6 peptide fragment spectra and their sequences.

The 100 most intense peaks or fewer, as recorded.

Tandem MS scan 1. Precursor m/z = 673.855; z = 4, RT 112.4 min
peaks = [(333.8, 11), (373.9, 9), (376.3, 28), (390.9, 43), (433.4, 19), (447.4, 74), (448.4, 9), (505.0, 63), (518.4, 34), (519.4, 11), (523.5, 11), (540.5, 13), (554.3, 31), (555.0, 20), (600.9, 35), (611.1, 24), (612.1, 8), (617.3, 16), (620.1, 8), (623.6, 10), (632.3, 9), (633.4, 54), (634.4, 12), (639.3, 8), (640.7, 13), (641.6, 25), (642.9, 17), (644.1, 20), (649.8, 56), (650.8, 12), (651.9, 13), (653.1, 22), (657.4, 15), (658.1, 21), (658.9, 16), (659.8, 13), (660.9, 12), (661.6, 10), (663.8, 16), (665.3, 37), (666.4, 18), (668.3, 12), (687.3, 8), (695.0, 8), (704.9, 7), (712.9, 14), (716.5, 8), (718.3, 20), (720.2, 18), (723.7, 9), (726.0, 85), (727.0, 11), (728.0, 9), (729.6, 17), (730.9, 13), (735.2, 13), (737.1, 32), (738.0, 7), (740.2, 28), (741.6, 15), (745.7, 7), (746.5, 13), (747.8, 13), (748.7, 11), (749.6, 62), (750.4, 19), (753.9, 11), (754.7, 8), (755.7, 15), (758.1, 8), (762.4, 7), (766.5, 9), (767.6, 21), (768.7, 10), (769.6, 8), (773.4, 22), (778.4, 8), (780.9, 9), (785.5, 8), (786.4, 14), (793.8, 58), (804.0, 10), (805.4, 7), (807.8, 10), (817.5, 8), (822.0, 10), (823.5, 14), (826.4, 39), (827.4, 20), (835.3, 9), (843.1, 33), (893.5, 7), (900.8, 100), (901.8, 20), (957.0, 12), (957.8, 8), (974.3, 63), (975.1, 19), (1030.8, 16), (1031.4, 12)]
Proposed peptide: [+229.1629]-LGEHNINVLEGNEQFVNSAK[+229.1629] and a sodium ion in place of a proton (+21.982 Da), position not fixed by the fragments (90%)
Assignments: 376.3 y1+, 447.4 y2+, 633.4 y9++, 793.8 y12++, 900.8 y14++, 957.0 y15++, 333.8 b4++, 390.9 b5++, 893.5 b6+, 448.4 y2+ M+1

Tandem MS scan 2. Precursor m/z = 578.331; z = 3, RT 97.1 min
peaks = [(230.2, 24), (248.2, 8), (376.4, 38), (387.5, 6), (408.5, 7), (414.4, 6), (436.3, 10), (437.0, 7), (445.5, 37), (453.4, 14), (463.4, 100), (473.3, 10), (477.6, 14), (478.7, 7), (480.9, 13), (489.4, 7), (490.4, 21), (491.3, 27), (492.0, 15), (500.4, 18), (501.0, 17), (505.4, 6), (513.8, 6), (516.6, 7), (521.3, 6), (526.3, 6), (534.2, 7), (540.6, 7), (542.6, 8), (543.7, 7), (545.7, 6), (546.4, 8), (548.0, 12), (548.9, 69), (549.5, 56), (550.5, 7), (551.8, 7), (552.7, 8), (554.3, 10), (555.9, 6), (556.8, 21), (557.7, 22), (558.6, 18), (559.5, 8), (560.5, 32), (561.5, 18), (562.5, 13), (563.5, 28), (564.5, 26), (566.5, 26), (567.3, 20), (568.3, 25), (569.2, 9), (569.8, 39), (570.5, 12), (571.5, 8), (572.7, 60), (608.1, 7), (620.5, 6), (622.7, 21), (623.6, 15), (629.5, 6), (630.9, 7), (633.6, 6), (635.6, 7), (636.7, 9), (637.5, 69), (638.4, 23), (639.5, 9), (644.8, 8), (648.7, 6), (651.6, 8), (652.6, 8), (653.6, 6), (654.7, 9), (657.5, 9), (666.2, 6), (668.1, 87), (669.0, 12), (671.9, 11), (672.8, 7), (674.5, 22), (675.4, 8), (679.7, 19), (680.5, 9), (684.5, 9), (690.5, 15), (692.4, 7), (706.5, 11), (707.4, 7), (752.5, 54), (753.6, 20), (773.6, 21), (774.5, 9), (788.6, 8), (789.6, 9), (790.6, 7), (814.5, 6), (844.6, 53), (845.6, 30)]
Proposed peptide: [+229.1629]-IAPYVAHN[+0.9840]FNK[+229.1629] (98%)
Assignments: 376.4 y1+, 490.4 y2+, 637.5 y3+, 752.5 y4+, 445.5 y5++, 480.9 y6++, 414.4 b2+, 674.5 b4+, 773.6 b5+, 387.5 b5++, 844.6 b6+, 491.3 b7++, 548.9 b8++, 622.7 b9++, 679.7 b10++, 620.5 y3-NH3+, 572.7 prec-H2O+++, 638.4 y3+ M+1, 675.4 b4+ M+1, 753.6 y4+ M+1, 774.5 b5+ M+1, 845.6 b6+ M+1

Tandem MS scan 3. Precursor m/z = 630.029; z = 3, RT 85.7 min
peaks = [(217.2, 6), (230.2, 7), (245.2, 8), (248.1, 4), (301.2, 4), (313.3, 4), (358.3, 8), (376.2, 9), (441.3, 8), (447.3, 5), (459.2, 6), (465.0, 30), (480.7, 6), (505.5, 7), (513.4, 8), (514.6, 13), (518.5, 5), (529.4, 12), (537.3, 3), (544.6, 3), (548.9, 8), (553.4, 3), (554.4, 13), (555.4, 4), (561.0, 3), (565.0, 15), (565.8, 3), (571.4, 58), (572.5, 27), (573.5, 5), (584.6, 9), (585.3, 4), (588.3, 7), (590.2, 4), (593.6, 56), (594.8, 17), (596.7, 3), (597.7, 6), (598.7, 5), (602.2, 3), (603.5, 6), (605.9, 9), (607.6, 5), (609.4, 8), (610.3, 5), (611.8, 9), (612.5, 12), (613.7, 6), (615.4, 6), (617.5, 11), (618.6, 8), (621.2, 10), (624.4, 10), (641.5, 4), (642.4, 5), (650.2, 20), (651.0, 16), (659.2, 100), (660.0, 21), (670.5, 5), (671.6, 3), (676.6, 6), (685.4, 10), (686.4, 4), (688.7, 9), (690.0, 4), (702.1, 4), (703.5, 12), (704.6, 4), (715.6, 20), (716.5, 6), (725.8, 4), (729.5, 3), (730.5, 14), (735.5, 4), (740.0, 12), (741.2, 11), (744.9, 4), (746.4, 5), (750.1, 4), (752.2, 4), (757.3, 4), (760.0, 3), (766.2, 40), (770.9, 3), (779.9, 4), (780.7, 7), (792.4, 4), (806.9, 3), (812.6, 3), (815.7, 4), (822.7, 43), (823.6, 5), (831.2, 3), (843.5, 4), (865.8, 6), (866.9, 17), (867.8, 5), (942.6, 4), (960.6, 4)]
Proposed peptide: MLITIMGTVK[+229.1629]PNANR (99%)
Assignments: 571.4 y5+, 465.0 y6++, 514.6 y7++, 565.0 y8++, 593.6 y9++, 659.2 y10++, 715.6 y11++, 766.2 y12++, 822.7 y13++, 245.2 b2+, 358.3 b3+, 459.2 b4+, 703.5 b6+, 960.6 b9+, 584.6 y9-H2O++, 441.3 b4-H2O+, 685.4 b6-H2O+, 554.4 b5-H2O+ or y5-NH3+, 624.4 prec-H2O+++, 686.4 b6-H2O+ M+1, 704.6 b6+ M+1

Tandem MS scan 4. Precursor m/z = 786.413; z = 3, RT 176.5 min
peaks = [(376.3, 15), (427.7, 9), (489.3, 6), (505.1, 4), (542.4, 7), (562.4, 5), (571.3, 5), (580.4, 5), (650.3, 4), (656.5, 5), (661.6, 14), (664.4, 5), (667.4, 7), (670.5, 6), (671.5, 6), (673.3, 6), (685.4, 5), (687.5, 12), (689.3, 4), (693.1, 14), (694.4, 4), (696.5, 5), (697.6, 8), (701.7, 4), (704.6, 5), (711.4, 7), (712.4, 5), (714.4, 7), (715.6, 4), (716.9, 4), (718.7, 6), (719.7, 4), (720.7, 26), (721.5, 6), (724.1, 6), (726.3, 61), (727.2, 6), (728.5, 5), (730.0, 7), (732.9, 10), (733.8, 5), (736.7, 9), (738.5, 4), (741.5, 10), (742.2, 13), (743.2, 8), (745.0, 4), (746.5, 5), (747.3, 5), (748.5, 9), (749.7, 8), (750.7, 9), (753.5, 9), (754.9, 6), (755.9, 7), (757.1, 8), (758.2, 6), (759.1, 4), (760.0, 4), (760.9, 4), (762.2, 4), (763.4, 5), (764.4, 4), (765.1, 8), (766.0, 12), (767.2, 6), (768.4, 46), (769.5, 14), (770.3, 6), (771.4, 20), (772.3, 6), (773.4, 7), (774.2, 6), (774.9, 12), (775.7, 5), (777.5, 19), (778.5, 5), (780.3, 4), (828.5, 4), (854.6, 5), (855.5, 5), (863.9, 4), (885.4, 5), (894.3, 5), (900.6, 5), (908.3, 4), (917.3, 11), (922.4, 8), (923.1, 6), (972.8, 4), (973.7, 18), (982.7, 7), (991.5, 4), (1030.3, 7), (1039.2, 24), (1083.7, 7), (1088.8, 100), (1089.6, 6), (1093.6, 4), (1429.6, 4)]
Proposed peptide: [+229.1629]-VEIVAINDPFIDLNYMVY (90%)
Assignments: 689.3 y5+, 917.3 y7+, 571.3 b3+, 670.5 b4+, 741.5 b5+, 854.6 b6+, 427.7 b6++, 1083.7 b8+, 973.7 b15++, 1039.2 b16++, 1088.8 b17++

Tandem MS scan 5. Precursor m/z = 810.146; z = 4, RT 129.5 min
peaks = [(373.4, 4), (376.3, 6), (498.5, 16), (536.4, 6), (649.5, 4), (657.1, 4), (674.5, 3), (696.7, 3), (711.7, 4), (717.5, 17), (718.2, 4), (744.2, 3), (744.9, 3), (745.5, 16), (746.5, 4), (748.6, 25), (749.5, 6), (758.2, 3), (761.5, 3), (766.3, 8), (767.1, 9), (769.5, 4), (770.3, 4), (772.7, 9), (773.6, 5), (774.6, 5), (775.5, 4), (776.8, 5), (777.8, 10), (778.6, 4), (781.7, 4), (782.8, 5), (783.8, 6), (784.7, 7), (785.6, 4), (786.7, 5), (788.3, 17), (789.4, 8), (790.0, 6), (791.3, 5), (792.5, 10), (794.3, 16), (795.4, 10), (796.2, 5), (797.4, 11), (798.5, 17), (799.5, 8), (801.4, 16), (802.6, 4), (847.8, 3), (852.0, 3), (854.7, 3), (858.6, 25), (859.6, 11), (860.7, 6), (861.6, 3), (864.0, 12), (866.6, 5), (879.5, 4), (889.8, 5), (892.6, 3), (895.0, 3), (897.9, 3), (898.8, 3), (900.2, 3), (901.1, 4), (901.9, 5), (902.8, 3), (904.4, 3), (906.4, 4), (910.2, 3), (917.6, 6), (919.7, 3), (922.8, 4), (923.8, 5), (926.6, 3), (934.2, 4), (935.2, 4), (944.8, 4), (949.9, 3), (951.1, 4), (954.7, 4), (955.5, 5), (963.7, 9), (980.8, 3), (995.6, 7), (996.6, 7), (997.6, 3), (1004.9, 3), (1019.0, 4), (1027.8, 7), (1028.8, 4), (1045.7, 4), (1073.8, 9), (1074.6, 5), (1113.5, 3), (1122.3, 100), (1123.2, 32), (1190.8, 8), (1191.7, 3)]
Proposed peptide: [+229.1629]-SSAAQAIHPGYGFLSENMEFAELC[+57.0215]K[+229.1629] + a sodium ion in place of a proton (+21.982 Da) (site open) (90%)
Assignments: 536.4 y2+, 649.5 y3+, 963.7 y14++, 1073.8 y16++, 1122.3 y17++, 794.3 y18+++, 674.5 b5+, 745.5 b6+, 858.6 b7+, 995.6 b8+, 498.5 b8++, 717.5 a6+, 746.5 b6+ M+1, 859.6 b7+ M+1

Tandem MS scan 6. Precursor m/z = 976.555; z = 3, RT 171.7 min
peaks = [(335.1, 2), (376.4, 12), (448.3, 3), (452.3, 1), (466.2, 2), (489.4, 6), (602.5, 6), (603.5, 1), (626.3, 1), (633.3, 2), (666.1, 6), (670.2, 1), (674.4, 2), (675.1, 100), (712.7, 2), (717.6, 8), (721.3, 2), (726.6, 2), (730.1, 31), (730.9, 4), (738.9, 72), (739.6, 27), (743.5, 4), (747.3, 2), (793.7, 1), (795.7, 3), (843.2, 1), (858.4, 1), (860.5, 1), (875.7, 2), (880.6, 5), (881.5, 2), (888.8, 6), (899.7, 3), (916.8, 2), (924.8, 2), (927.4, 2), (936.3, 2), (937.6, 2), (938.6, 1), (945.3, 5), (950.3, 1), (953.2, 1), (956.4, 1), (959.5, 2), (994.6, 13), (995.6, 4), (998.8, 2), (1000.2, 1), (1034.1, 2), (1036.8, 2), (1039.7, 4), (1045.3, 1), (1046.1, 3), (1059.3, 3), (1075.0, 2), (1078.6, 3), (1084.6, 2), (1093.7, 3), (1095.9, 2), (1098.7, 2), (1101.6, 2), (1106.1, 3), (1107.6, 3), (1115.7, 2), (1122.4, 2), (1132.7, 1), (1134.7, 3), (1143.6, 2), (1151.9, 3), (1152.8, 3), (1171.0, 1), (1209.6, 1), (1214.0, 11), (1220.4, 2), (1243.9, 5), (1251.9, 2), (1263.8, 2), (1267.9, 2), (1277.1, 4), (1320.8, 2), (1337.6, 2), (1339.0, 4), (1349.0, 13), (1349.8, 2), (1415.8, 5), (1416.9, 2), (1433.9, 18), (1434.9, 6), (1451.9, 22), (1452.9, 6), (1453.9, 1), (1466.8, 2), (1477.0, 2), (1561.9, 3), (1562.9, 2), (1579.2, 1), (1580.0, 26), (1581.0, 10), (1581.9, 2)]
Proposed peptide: ISTSLPVLDLIDAIQPGSINYDLLK[+229.1629] (99%)
Assignments: 376.4 y1+, 489.4 y2+, 602.5 y3+, 717.6 y4+, 880.6 y5+, 994.6 y6+, 1251.9 y9+, 1349.0 y10+, 675.1 y10++, 738.9 y11++, 795.7 y12++, 888.8 y14++, 945.3 y15++, 1059.3 y17++, 1214.0 y20++, 1039.7 b10+, 1152.8 b11+, 1451.9 b14+, 1580.0 b15+, 1106.1 b21++, 1134.7 b11-H2O+, 1320.8 b13-H2O+, 1433.9 b14-H2O+, 1561.9 b15-H2O+, 603.5 y3+ M+1, 881.5 y5+ M+1, 995.6 y6+ M+1, 1349.8 y10+ M+1, 1434.9 b14-H2O+ M+1, 1452.9 b14+ M+1, 1581.0 b15+ M+1

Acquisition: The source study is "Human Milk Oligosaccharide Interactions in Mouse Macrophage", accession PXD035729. Origin (species): Mus musculus. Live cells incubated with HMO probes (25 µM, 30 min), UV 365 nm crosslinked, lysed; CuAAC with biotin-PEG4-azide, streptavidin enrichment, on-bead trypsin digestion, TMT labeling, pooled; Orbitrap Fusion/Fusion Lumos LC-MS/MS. The sample: strain: RAW 264.7; material: macrophage cells; extract: streptavidin enrichment of probe-crosslinked proteins. Protease for the digest: trypsin. How were the ions fragmented? By CID. The fragment scans are low resolution (about ±0.5 m/z).